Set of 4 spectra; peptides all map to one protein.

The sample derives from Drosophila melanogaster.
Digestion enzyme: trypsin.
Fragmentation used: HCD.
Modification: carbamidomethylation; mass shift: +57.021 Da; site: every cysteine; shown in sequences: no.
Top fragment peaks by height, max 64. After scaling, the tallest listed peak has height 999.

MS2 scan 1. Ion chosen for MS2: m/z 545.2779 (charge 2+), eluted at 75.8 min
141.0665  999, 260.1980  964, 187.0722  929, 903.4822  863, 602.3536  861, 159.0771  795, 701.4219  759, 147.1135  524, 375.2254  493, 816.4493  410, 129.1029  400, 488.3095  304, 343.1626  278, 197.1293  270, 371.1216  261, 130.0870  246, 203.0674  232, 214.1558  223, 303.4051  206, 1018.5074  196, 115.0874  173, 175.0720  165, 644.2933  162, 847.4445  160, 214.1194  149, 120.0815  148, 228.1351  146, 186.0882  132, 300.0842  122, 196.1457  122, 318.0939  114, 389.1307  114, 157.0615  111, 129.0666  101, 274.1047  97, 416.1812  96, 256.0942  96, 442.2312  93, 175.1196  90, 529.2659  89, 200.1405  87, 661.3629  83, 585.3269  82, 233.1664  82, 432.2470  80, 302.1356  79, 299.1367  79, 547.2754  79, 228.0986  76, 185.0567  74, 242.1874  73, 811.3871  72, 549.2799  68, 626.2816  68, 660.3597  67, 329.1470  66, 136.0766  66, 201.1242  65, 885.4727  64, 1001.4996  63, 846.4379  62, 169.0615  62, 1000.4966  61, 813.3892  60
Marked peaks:
129.1029 y1-H2O
130.0870 y1-NH3
147.1135 y1
159.0771 a2
169.0615 b2-H2O
175.0720 internal DS-CO
185.0567 internal DS-H2O
187.0722 b2
200.1405 internal NI-CO
203.0674 internal DS
214.1194 internal VN
228.1351 internal NI
242.1874 y2-H2O
256.0942 b3-H2O
260.1980 y2
274.1047 b3
300.0842 internal DSD-H2O
302.1356 internal SDV
318.0939 internal DSD
329.1470 internal DVN
343.1626 internal NID
371.1216 b4-H2O
375.2254 y3
389.1307 b4
416.1812 internal SDVN
442.2312 internal DVNI
488.3095 y4
585.3269 y5-NH3
602.3536 y5
701.4219 y6
816.4493 y7
885.4727 y8-H2O
903.4822 y8
1000.4966 y9-H2O
1001.4996 y9-H2O isotope
1018.5074 y9
Proposed sequence: ADSDVNIDLK
Reliability: 0.99

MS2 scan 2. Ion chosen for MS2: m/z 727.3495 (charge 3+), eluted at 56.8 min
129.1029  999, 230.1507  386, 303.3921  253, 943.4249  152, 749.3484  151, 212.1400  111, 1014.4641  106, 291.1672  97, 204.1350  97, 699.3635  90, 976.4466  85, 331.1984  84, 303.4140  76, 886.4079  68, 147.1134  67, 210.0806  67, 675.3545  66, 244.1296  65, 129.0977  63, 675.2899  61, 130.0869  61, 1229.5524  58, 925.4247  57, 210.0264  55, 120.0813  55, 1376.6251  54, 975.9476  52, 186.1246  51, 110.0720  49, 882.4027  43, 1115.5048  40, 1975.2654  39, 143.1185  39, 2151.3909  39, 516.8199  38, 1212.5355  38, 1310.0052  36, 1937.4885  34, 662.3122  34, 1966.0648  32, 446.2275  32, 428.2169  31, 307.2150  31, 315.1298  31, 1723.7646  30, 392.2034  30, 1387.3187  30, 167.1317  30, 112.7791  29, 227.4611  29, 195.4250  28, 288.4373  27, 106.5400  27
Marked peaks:
110.0720 Imm-H
120.0813 Imm-F
129.1029 y1-H2O
130.0869 y1-NH3
147.1134 y1
186.1246 y2-H2O
204.1350 y2
212.1400 b2-H2O
230.1507 b2
244.1296 b5-H2O++
291.1672 y3
331.1984 b3
662.3122 y6
749.3484 y7
886.4079 y8
925.4247 y18++
943.4249 y9
975.9476 y19++
976.4466 y19++ isotope
1014.4641 y10
1115.5048 y11
1212.5355 y12-NH3
1229.5524 y12
1376.6251 y13
Proposed sequence: TKTSSGIEFNTAGHSNQESGK
Reliability: 0.99

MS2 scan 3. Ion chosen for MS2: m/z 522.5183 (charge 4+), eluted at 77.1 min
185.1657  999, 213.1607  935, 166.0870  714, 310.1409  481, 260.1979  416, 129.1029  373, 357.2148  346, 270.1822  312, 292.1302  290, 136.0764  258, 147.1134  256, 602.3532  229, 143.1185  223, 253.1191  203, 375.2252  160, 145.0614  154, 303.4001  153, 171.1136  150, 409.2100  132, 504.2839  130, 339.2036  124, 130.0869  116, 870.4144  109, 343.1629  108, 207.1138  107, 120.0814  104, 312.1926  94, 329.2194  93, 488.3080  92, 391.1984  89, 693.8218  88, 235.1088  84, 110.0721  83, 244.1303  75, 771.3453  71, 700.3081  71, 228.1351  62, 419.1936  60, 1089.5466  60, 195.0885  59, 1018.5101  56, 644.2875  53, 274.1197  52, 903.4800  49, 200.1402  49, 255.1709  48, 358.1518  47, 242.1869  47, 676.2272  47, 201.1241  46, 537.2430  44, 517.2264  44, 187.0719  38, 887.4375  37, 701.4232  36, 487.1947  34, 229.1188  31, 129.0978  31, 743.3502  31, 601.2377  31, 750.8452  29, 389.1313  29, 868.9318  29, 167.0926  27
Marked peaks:
110.0721 Imm-H
129.1029 y1-H2O
130.0869 y1-NH3
136.0764 Imm-Y
143.1185 a2
147.1134 y1
171.1136 b2
242.1869 y2-H2O
260.1979 y2
292.1302 internal AYG
343.1629 internal ENV
357.2148 y3-H2O
358.1518 internal YGH
375.2252 y3
389.1313 internal ADSD
391.1984 b4
487.1947 internal YGHE
488.3080 y4
602.3532 y5
693.8218 b13++
701.4232 y6
743.3502 b14++
771.3453 b7
868.9318 y16-NH3++
870.4144 b8
903.4800 y8
1018.5101 y9
1089.5466 y10
Proposed sequence: VAYGHENVKADSDVNIDLK
Reliability: 0.99

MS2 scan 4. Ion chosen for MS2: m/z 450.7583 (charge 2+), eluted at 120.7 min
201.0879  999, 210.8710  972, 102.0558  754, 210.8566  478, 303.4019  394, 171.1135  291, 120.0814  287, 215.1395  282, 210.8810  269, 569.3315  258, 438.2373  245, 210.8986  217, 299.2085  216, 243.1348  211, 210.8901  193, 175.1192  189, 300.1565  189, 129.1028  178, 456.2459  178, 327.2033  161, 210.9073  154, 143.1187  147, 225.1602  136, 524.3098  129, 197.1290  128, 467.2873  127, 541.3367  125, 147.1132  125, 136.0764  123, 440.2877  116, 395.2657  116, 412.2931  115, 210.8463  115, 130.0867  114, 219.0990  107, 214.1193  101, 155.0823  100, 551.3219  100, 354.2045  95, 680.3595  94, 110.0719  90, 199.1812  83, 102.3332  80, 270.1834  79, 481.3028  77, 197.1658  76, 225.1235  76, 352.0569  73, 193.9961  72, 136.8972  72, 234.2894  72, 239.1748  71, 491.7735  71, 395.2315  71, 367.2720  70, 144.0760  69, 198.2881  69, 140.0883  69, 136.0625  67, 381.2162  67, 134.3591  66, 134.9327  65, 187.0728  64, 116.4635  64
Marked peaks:
102.0558 Imm-E
143.1187 a2
171.1135 b2
201.0879 y2-H2O
214.1193 internal GVG
219.0990 y2
270.1834 b3
299.2085 a4
300.1565 internal GLE
327.2033 b4
412.2931 a5
440.2877 b5
541.3367 a6
551.3219 b6-H2O
569.3315 b6
Proposed sequence: IGVGLELEA
Reliability: 0.98

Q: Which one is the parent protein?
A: Voltage-dependent anion-selective channel (porin, Q94920).

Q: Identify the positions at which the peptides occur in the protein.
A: TKTSSGIEFNTAGHSNQESGK (32-52), VAYGHENVKADSDVNIDLK (115-133), ADSDVNIDLK (124-133), IGVGLELEA (274-282).

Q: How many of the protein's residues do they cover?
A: Coverage 17% (49/282 residues).